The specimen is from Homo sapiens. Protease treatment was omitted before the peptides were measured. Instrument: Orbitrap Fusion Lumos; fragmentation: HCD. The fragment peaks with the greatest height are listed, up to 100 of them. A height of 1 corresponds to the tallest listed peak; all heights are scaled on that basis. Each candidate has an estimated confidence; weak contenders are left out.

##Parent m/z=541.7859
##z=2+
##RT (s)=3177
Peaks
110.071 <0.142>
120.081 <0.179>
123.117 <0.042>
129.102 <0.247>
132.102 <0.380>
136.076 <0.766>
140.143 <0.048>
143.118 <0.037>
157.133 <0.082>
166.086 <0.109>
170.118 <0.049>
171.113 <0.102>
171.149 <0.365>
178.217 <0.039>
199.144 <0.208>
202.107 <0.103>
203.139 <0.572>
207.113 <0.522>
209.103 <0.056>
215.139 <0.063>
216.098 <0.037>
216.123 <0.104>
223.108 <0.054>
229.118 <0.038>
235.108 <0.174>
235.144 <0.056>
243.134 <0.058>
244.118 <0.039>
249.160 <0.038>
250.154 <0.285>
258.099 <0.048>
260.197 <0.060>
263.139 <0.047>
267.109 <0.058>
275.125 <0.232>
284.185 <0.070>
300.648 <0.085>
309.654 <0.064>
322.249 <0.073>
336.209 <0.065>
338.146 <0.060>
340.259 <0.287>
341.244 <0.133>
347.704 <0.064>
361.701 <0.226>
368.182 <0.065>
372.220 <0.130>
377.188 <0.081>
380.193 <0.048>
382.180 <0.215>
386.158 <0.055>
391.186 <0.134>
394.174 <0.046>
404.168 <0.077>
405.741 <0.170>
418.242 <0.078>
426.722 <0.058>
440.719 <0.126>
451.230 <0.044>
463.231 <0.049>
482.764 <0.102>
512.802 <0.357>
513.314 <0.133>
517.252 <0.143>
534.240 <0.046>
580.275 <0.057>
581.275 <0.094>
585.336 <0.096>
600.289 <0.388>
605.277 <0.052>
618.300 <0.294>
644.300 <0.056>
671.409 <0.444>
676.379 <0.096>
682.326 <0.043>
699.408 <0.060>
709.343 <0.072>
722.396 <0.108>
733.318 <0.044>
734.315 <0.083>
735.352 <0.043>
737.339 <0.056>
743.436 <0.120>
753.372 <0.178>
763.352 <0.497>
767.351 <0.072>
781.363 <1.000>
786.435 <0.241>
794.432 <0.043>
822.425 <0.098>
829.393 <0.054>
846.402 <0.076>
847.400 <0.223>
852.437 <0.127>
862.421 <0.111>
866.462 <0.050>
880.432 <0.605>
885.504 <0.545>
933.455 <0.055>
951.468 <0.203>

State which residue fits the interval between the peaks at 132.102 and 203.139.
The separation is 71.037, consistent with alanine (A) at residue mass 71.037.

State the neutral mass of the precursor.
With 1.00728 as the proton mass, (m/z − 1.00728) × 2 = 1081.557 Da.

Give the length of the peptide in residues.
9 residues.

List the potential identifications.
1) HHEITYVAL (99%)

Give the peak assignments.
132.10  y1
203.14  y2
275.13  b2
404.17  b3
517.25  b4
618.30  b5
309.65  b5^2
781.36  b6
391.19  b6^2
880.43  b7
440.72  b7^2
951.47  b8
386.16  b3-H2O
600.29  b5-H2O
300.65  b5-H2O^2
763.35  b6-H2O
382.18  b6-H2O^2
862.42  b7-H2O
933.46  b8-H2O
753.37  a6
852.44  a7
143.12  int. VA-CO
171.11  int. VA
215.14  int. IT
235.14  int. YV-CO
243.13  int. EI
263.14  int. YV
267.11  int. HE
380.19  int. HEI
110.07  imm H
136.08  imm Y

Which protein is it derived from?
eIF-2-alpha kinase GCN2 (EIF2AK4, Q9P2K8), residues 1445 to 1453.

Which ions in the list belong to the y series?
y1 and y2.

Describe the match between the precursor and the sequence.
m/z calculated: 541.7851. Resulting error: +1.5 ppm.

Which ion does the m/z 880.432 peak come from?
The m/z 880.432 peak is b7, meaning the first 7 residues (HHEITYV), charge 1+.